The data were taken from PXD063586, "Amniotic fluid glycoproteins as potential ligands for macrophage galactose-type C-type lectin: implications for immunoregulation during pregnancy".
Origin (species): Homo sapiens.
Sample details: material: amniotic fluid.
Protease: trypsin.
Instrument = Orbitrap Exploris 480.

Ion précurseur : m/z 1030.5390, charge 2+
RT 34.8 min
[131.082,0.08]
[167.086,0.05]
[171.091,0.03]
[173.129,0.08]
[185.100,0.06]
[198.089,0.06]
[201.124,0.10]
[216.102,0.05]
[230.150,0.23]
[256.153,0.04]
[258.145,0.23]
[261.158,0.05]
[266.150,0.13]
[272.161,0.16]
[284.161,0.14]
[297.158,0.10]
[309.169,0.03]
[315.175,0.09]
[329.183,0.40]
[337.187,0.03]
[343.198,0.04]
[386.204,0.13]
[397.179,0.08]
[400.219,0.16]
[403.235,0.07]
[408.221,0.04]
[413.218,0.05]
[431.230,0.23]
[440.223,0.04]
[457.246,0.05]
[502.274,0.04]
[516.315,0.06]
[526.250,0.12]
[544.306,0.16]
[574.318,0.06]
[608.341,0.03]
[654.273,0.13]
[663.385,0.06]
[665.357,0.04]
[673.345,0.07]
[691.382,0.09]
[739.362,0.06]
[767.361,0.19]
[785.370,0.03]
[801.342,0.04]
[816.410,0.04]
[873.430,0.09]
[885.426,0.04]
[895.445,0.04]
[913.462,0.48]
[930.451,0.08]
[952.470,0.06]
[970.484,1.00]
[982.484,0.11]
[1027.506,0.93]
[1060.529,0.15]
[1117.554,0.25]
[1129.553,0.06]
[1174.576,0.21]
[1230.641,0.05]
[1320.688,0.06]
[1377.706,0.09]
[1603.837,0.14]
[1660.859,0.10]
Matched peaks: 574.32 y4, 873.43 y7, 970.48 y8, 1117.55 y9, 1230.64 y10, 1377.71 y11, 1660.86 y14, 258.15 b3, 329.18 b4, 400.22 b5, 952.47 y8-H2O, 665.36 b8-H2O, 131.08 a2, 230.15 a3, 266.15 internal PSV-H2O, 272.16 internal TVA, 284.16 internal PSV, 343.20 internal TVAA, 431.23 internal PSVF, 691.38 internal PSVFIF
Peptide candidates:
- GTVAAPSVFIFPPSDE(cam)QLK (moderate)
- GTVAAPSVFIFPPSDEQLK(cam) (very low)